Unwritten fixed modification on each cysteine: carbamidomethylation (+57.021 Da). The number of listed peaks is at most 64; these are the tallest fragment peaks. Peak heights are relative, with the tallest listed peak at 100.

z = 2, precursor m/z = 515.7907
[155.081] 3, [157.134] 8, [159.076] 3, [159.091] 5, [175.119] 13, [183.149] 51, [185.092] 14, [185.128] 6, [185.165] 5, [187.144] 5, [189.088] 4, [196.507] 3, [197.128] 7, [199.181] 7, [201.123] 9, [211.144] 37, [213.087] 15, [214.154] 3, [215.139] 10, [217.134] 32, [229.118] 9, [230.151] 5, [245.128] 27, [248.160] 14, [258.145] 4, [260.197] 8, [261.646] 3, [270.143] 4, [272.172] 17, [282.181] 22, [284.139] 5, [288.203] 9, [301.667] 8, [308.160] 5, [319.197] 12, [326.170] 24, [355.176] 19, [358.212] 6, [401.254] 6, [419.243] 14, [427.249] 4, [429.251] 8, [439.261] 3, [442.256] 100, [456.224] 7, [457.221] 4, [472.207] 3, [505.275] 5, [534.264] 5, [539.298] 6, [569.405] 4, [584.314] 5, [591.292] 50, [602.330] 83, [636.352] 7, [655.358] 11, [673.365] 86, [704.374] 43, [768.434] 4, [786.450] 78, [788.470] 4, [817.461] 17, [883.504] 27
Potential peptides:
1. FPLAPWATK - 99%
PTMs: none; Calculated monoisotopic mass: 1029.5648 Da; Matched intensity: 67%; Taxon: Aquifex aeolicus; Measured neutral mass: 1029.567 Da; Stretches of unproven order: T8-K9
Identified fragments:
[155.081] 3 = unknown, [157.134] 8 = int. LA-CO, [159.076] 3 = unknown, [159.091] 5 = Imm-W, [175.119] 13 = unknown, [183.149] 51 = int. PL-CO, [185.092] 14 = unknown, [185.128] 6 = int. LA, [185.165] 5 = unknown, [187.144] 5 = unknown, [189.088] 4 = unknown, [196.507] 3 = unknown, [197.128] 7 = unknown, [199.181] 7 = unknown, [201.123] 9 = unknown, [211.144] 37 = int. PL, [213.087] 15 = unknown, [214.154] 3 = unknown, [215.139] 10 = unknown, [217.134] 32 = a2, [229.118] 9 = unknown, [230.151] 5 = y2-H2O, [245.128] 27 = b2, [248.160] 14 = y2, [258.145] 4 = unknown, [260.197] 8 = unknown, [261.646] 3 = unknown, [270.143] 4 = unknown, [272.172] 17 = unknown, [282.181] 22 = int. PLA, [284.139] 5 = int. PW, [288.203] 9 = unknown, [301.667] 8 = y5(2+), [308.160] 5 = unknown, [319.197] 12 = y3, [326.170] 24 = unknown, [355.176] 19 = int. APW, [358.212] 6 = b3, [401.254] 6 = a4, [419.243] 14 = unknown, [427.249] 4 = unknown, [429.251] 8 = b4, [439.261] 3 = unknown, [442.256] 100 = y8(2+), [456.224] 7 = int. PWAT, [457.221] 4 = unknown, [472.207] 3 = unknown, [505.275] 5 = y4, [534.264] 5 = unknown, [539.298] 6 = unknown, [569.405] 4 = unknown, [584.314] 5 = y5-H2O, [591.292] 50 = unknown, [602.330] 83 = y5, [636.352] 7 = int. PLAPWA, [655.358] 11 = y6-H2O, [673.365] 86 = y6, [704.374] 43 = unknown, [768.434] 4 = y7-H2O, [786.450] 78 = y7, [788.470] 4 = unknown, [817.461] 17 = unknown, [883.504] 27 = y8

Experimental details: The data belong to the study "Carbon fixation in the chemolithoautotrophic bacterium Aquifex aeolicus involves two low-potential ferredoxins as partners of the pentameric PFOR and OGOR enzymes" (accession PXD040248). The material is from Aquifex aeolicus. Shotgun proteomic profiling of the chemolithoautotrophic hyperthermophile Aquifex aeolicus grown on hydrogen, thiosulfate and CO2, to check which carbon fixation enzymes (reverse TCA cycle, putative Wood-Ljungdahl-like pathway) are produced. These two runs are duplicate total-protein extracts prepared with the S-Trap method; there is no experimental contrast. Experimental condition: strain: VF5; material: cells; medium: SME mineral medium with thiosulfate under H2/CO2; time: late exponential phase; extract: total protein extract (5% SDS), S-Trap digestion. Digestion was done with trypsin. Fragmentation by HCD; spectra measured on Q Exactive.